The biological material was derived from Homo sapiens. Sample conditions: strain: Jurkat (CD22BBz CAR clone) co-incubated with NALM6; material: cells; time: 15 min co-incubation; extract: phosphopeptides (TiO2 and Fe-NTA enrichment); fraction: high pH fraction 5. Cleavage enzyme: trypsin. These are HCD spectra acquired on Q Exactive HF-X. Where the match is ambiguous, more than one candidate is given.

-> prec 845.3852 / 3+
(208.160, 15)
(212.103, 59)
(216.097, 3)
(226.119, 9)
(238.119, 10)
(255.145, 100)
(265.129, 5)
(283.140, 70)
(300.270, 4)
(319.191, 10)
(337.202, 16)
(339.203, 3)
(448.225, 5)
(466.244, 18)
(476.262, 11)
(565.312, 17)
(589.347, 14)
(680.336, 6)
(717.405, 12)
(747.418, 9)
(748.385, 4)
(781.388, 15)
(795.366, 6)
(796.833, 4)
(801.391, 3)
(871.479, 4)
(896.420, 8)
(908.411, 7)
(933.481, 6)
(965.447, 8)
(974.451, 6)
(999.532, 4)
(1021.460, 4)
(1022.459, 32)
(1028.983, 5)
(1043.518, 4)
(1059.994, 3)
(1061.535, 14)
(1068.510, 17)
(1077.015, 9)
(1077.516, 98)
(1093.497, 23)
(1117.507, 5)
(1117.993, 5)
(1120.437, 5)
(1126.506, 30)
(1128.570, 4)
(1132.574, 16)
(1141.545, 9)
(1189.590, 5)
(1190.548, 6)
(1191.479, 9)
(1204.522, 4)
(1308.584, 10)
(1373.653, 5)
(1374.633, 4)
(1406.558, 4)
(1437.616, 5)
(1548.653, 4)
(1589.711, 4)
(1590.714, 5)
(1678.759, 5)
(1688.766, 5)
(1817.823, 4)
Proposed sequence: GPGAPGLAHLQESQAGS[+79.9663]DTDVEEGK[+4.0251]
ID confidence: very strong
Other contenders: none found
Elemental formula: C101H157[2H]4N30O44P
Error: +2.6 ppm
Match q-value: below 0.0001
Protein match: Mediator of DNA damage checkpoint protein 1 (MDC1, Q14676)
Position in protein: 360-384
Species: Homo sapiens
Stretches of unproven order: G1-P2, P5-L10, S13-Q14, G16-S17, G24-K25
Fragment matches: 208.160 -> y2, 337.202 -> y3, 466.244 -> y4, 565.312 -> y5, 680.336 -> y6, 781.388 -> y7, 896.420 -> y8, 1120.437 -> y10, 1191.479 -> y11, 1406.558 -> y13, 1126.506 -> y21++, 1190.548 -> y23++, 212.103 -> b3, 283.140 -> b4, 871.479 -> b10, 999.532 -> b11, 1128.570 -> b12, 319.191 -> y3-H2O, 965.447 -> y9-H3PO4, 1022.459 -> y10-H3PO4, 1093.497 -> y11-H3PO4, 1308.584 -> y13-H3PO4, 1437.616 -> y14-H3PO4, 1678.759 -> y16-H3PO4, 908.411 -> y17-H3PO4++, 1028.983 -> y20-H3PO4++, 1077.516 -> y21-H3PO4++, 1117.507 -> y21-H2O++, 1117.993 -> y21-NH3++, 1141.545 -> y23-H3PO4++, 265.129 -> b4-H2O, 255.145 -> a4, 216.097 -> SQ internal, 226.119 -> PGA internal, 339.203 -> APGL internal, 476.262 -> PGLAH internal, 589.347 -> PGLAHL internal